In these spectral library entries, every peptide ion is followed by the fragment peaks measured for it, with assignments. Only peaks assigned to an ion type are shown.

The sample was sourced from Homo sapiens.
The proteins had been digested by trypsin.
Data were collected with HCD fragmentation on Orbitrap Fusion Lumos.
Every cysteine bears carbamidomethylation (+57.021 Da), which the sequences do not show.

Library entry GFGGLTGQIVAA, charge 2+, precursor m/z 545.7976
#1 120.0807;1968 <imm F>
#2 143.1178;884 <int(GL-CO)>
#3 161.0920;9999 <y(2)>
#4 171.1127;1922 <int(GL)>
#5 177.1021;4755 <a(2)>
#6 185.1647;687 <int(IV-CO)>
#7 186.0871;758 <int(GQ)>
#8 205.0970;1623 <b(2)>
#9 213.1595;851 <int(IV)>
#10 215.1390;432 <int(LT)>
#11 260.1603;1030 <y(3)>
#12 262.1180;563 <b(3)>
#13 284.1967;273 <int(IVA)>
#14 287.1346;1304 <int(TGQ)>
#15 299.1710;1023 <int(GQI)>
#16 319.1399;704 <b(4)>
#17 329.1815;418 <int(GGLT)>
#18 341.2181;277 <int(QIV)>
#19 398.2398;547 <int(GQIV)>
#20 400.2186;1278 <int(LTGQ)>
#21 404.2289;2032 <a(5)>
#22 432.2242;1326 <b(5)>
#23 505.2773;765 <a(6)>
#24 515.2611;1117 <b(6)-H2O>
#25 533.2715;1124 <b(6)>
#26 572.2823;479 <b(7)-H2O>
#27 590.2914;320 <b(7)>
#28 690.3549;420 <a(8)>
#29 700.3414;3066 <b(8)-H2O>
#30 718.3519;4440 <b(8)>
#31 803.4417;1240 <a(9)>
#32 813.4251;3667 <b(9)-H2O>
#33 831.4359;6025 <b(9)>
#34 902.5134;360 <a(10)>
#35 912.4938;1245 <b(10)-H2O>
#36 930.5047;1528 <b(10)>
Reliability: 0.99

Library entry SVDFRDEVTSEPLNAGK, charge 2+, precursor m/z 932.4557
#1 129.1023;1326 <y(1)-H2O>
#2 130.0863;669 <y(1)-NH3>
#3 147.1128;1190 <y(1)>
#4 159.1129;760 <a(2)>
#5 183.1493;719 <int(PL-CO)>
#6 186.0872;415 <int(NA)>
#7 186.1237;759 <y(2)-H2O>
#8 187.1077;580 <b(2)>
#9 204.1342;3959 <y(2)>
#10 211.1441;715 <int(PL)>
#11 228.1340;271 <int(LN)>
#12 275.1713;4081 <y(3)>
#13 302.1345;396 <b(3)>
#14 314.1343;323 <int(SEP)>
#15 325.1867;2419 <int(PLN)>
#16 372.1875;1384 <y(4)-NH3>
#17 389.2142;4152 <y(4)>
#18 396.2240;1250 <int(PLNA)>
#19 502.2982;408 <y(5)>
#20 582.3248;1802 <y(6)-NH3>
#21 599.3514;8250 <y(6)>
#22 605.3038;564 <b(5)>
#23 624.2766;411 <b(11)-H2O++>
#24 633.2866;335 <b(11)++>
#25 681.8109;340 <b(12)++>
#26 682.3137;405 <b(12)++ 13C>
#27 710.3866;331 <y(7)-H2O>
#28 720.3314;948 <b(6)>
#29 728.3956;545 <y(7)>
#30 773.3831;533 <y(14)-NH3++>
#31 781.8947;5853 <y(14)++>
#32 782.3959;6169 <y(14)++ 13C>
#33 815.4266;870 <y(8)>
#34 822.3865;333 <b(15)-NH3++>
#35 830.8961;1004 <b(15)++>
#36 839.4127;412 <y(15)++>
#37 849.3742;1523 <b(7)>
#38 916.4762;1260 <y(9)>
#39 923.4549;1049 <prec-H2O++>
#40 923.9515;2272 <prec-NH3++>
#41 948.4425;2232 <b(8)>
#42 1015.5455;414 <y(10)>
#43 1031.4794;392 <b(9)-H2O>
#44 1049.4917;1468 <b(9)>
#45 1118.5127;434 <b(10)-H2O>
#46 1136.5223;1196 <b(10)>
#47 1144.5869;376 <y(11)>
#48 1237.5712;1945 <a(11)>
#49 1247.5535;636 <b(11)-H2O>
#50 1265.5649;9999 <b(11)>
#51 1447.7084;1448 <a(13)>
#52 1475.7019;2067 <b(13)>
#53 1589.7457;1412 <b(14)>
#54 1590.7462;1512 <b(14) 13C>
#55 1632.7850;698 <a(15)>
#56 1660.7827;1113 <b(15)>
#57 1717.7996;422 <b(16)>
#58 1718.8079;549 <b(16) 13C>
Reliability: 0.99

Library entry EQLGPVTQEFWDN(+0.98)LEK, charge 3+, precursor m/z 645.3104
#1 120.0808;6448 <imm F>
#2 129.1022;739 <y(1)-H2O>
#3 130.0862;718 <y(1)-NH3>
#4 147.1128;1258 <y(1)>
#5 155.0813;601 <int(GP)>
#6 159.0916;3767 <imm W>
#7 169.1334;1779 <int(PV-CO)>
#8 197.1283;843 <int(PV)>
#9 201.1234;1076 <int(VT)>
#10 229.1181;659 <int(N(+0.98)L)>
#11 230.1133;2274 <a(2)>
#12 240.0977;3453 <b(2)-H2O>
#13 241.0817;715 <b(2)-NH3>
#14 254.1495;961 <int(GPV)>
#15 258.1083;2651 <b(2)>
#16 258.1444;978 <y(2)-H2O>
#17 276.1551;1405 <y(2)>
#18 280.1653;788 <int(PVT-H2O)>
#19 298.1760;932 <int(PVT)>
#20 334.1549;502 <int(FW)>
#21 353.1818;2224 <b(3)-H2O>
#22 355.1972;892 <int(GPVT)>
#23 359.1552;1560 <int(TQE)>
#24 389.2391;3311 <y(3)>
#25 394.6765;1202 <y(6)-NH3++>
#26 403.1907;519 <y(6)++>
#27 410.2033;1867 <b(4)-H2O>
#28 428.2138;997 <b(4)>
#29 476.7241;498 <y(7)++>
#30 504.2665;4733 <y(4)>
#31 525.2686;662 <b(5)>
#32 555.2784;1053 <int(PVTQE)>
#33 596.2675;753 <y(9)-H2O++>
#34 596.3397;683 <a(6)>
#35 601.2828;534 <y(5)-H2O>
#36 606.3255;1475 <b(6)-H2O>
#37 619.2934;9999 <y(5)>
#38 624.3356;3003 <b(6)>
#39 707.3685;814 <b(7)-H2O>
#40 708.3619;567 <b(7)-NH3>
#41 725.3834;1155 <b(7)>
#42 787.3605;779 <y(6)-H2O>
#43 788.3530;668 <y(6)-NH3>
#44 805.3728;8565 <y(6)>
#45 853.4377;610 <b(8)>
#46 952.4415;4537 <y(7)>
#47 964.4769;648 <b(9)-H2O>
#48 982.4859;1010 <b(9)>
#49 1063.4733;967 <y(8)-H2O>
#50 1081.4840;2871 <y(8)>
#51 1192.5157;893 <y(9)-NH3>
#52 1310.5923;596 <y(10)>
Reliability: 0.99

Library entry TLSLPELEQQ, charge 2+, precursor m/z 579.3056
#1 129.0658;547 <y(1)-H2O>
#2 130.0499;3625 <y(1)-NH3>
#3 147.0764;7231 <y(1)>
#4 173.1284;607 <int(LS-CO)>
#5 187.1441;9999 <a(2)>
#6 197.1285;562 <b(2)-H2O>
#7 199.1080;450 <int(PE-CO)>
#8 201.1233;2907 <int(LS)>
#9 215.1389;6611 <b(2)>
#10 227.1025;3322 <int(PE)>
#11 243.1338;1374 <int(EL)>
#12 257.1244;4545 <y(2)-H2O>
#13 258.1082;5766 <y(2)-NH3>
#14 275.1348;2580 <y(2)>
#15 284.1602;7685 <b(3)-H2O>
#16 302.1708;3796 <b(3)>
#17 340.1864;3835 <int(LPE)>
#18 371.1929;788 <int(LEQ)>
#19 386.1665;949 <y(3)-H2O>
#20 387.1498;901 <y(3)-NH3>
#21 387.2597;475 <a(4)>
#22 397.2443;2859 <b(4)-H2O>
#23 404.1773;778 <y(3)>
#24 415.2552;548 <b(4)>
#25 427.2194;466 <int(SLPE)>
#26 469.2294;4431 <int(PELE)>
#27 500.2348;625 <y(4)-NH3>
#28 517.2610;889 <y(4)>
#29 597.2879;3728 <int(PELEQ)>
#30 623.3391;1120 <b(6)-H2O>
#31 641.3490;1117 <b(6)>
#32 725.3456;919 <y(6)-H2O>
#33 726.3312;1947 <y(6)-NH3>
#34 736.4248;726 <b(7)-H2O>
#35 743.3572;8402 <y(6)>
#36 754.4353;378 <b(7)>
#37 856.4384;501 <y(7)>
#38 865.4695;441 <b(8)-H2O>
Reliability: 0.99

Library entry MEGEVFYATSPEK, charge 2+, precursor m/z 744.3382
#1 120.0806;430 <imm F>
#2 129.1022;648 <y(1)-H2O>
#3 130.0860;380 <y(1)-NH3>
#4 136.0757;519 <imm Y>
#5 147.1128;975 <y(1)>
#6 187.0712;1083 <int(EG)>
#7 227.1025;539 <int(PE)>
#8 229.1180;409 <int(EV)>
#9 233.0952;6010 <a(2)>
#10 258.1443;365 <y(2)-H2O>
#11 261.0900;5742 <b(2)>
#12 286.1395;1399 <int(GEV)>
#13 298.1028;1204 <int(EGE-H2O)>
#14 316.1136;1442 <int(EGE)>
#15 318.1115;2541 <b(3)>
#16 355.1989;423 <y(3)-H2O>
#17 373.2077;5136 <y(3)>
#18 415.1819;608 <int(EGEV)>
#19 419.1593;1250 <a(4)>
#20 429.1440;488 <b(4)-H2O>
#21 447.1541;2707 <b(4)>
#22 460.2397;2893 <y(4)>
#23 483.2215;550 <int(FYAT)>
#24 518.2279;639 <a(5)>
#25 539.2460;669 <int(EVFY)>
#26 546.2216;529 <b(5)>
#27 561.2880;2140 <y(5)>
#28 632.3245;3650 <y(6)>
#29 735.8247;541 <prec-NH3++>
#30 795.3881;5419 <y(7)>
#31 924.4467;366 <y(8)-H2O>
#32 942.4561;9999 <y(8)>
#33 1041.5245;5136 <y(9)>
#34 1170.5649;787 <y(10)>
#35 1209.5822;570 <y(11)-H2O>
#36 1227.5886;7607 <y(11)>
#37 1356.6340;1559 <y(12)>
Reliability: 0.99